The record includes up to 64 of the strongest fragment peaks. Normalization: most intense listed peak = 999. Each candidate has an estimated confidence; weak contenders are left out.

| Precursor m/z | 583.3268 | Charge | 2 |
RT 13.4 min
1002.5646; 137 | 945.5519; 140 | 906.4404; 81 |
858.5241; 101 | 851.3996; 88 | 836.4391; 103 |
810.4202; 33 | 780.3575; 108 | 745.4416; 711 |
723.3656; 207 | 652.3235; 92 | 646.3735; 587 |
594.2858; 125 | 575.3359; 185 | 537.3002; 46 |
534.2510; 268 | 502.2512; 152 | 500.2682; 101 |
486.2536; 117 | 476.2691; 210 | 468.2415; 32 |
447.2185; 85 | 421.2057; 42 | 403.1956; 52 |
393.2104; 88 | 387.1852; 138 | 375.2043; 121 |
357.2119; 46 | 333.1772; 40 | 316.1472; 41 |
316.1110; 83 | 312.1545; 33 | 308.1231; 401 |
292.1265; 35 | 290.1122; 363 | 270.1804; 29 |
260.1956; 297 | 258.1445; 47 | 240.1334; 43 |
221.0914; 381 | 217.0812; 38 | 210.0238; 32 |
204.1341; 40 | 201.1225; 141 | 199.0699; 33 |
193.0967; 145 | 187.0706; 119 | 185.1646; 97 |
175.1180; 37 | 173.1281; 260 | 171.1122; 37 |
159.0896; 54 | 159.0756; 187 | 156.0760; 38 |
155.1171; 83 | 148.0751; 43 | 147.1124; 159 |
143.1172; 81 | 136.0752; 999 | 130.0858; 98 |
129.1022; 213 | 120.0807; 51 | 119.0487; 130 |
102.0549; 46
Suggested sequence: YGSIVAVTDIK (confidence 0.99)
Modifications: none
Monoisotopic mass: 1164.6390 Da
Precursor mass error: +0.0 ppm
Cleavages seen: 8 of 10
Protein: Mitochondrial outer membrane protein porin (porA, Q01501)
Location: 35-45
Fragment matches:
y1-H2O: 129.1022
y1-NH3: 130.0858
imm Y: 136.0752
int VA-CO: 143.1172
y1: 147.1124
int VA: 171.1122
int SI-CO: 173.1281
a2: 193.0967
int TD-H2O: 199.0699
int SI: 201.1225
int TD: 217.0812
b2: 221.0914
int GSI-H2O: 240.1334
int GSI: 258.1445
y2: 260.1956
int VAV: 270.1804
b3-H2O: 290.1122
b3: 308.1231
int VTD: 316.1472
y3-H2O: 357.2119
int AVTD: 387.1852
a4: 393.2104
b4-H2O: 403.1956
b4: 421.2057
y4: 476.2691
y5: 575.3359
y6: 646.3735
y7: 745.4416
y8: 858.5241
y9: 945.5519

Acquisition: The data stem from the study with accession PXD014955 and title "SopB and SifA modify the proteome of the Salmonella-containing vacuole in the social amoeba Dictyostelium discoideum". The study covers Dictyostelium discoideum and Salmonella enterica subsp. enterica serovar Typhimurium str. 14028S. Conditions of this sample: fraction: gel slice 1. The proteins had been digested by trypsin. MS/MS on Q Exactive, fragmentation by HCD.